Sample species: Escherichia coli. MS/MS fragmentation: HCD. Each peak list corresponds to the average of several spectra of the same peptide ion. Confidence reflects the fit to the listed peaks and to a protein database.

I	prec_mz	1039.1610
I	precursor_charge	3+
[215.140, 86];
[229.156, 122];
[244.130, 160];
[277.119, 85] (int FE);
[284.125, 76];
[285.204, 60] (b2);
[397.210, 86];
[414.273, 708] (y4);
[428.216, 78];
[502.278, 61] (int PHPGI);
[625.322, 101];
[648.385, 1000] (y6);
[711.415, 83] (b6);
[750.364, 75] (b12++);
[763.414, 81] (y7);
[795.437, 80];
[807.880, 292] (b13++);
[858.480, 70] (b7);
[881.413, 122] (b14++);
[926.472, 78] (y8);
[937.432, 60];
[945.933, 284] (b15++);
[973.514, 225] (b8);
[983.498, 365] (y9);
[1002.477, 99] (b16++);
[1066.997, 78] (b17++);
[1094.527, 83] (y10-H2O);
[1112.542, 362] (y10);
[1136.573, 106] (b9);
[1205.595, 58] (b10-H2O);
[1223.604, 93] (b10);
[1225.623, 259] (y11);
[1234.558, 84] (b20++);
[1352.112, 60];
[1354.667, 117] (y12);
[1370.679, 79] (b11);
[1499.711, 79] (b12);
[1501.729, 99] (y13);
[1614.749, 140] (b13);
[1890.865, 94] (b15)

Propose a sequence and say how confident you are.
RKPESIFDYSFEDFEIEGYDPHPGIK (99%)

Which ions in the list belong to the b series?
b2, b6, b7, b8, b9, b10, b11, b12, b13, b14, b15, b16, b17 and b20.

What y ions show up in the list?
y4, y6, y7, y8, y9, y10, y11, y12 and y13.

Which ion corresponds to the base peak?
Ion: y6. m/z: 648.385. Corresponds to the last 6 residues (PHPGIK), charge 1+.

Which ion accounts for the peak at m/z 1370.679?
Ion: b11. m/z: 1370.679. Corresponds to the first 11 residues (RKPESIFDYSF), charge 1+.